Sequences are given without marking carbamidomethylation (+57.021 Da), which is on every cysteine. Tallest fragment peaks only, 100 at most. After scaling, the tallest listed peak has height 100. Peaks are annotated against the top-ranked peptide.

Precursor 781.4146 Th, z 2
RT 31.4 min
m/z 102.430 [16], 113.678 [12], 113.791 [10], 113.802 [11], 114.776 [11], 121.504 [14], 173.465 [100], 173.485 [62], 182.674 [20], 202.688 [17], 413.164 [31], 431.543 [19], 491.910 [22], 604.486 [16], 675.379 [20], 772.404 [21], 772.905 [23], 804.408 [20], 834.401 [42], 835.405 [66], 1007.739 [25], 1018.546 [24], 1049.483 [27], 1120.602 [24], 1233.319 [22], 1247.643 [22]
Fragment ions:
675.379 → y6+
804.408 → y7+
1018.546 → y9+
1247.643 → y11+
772.404 → p-H2O++
772.905 → p-NH3++
Putative peptide: KWQTTIEADQTIK
Estimated confidence: probable, 90%
Calculated monoisotopic mass: 1560.8148 Da | Explained intensity: 19% | Taxon: Schizosaccharomyces japonicus | Neutral mass: 1560.815 Da

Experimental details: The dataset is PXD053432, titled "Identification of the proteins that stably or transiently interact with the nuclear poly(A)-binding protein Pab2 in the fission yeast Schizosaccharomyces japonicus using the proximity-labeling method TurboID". The sample derives from Schizosaccharomyces japonicus. Sample details: material: vegetative cells; genotype: parental strain (untagged); treatment: no bait (parental control); extract: streptavidin enrichment of biotinylated proteins. Enzymatic digestion was performed using trypsin. Peptides were fragmented with HCD and the spectra were recorded on Orbitrap Fusion.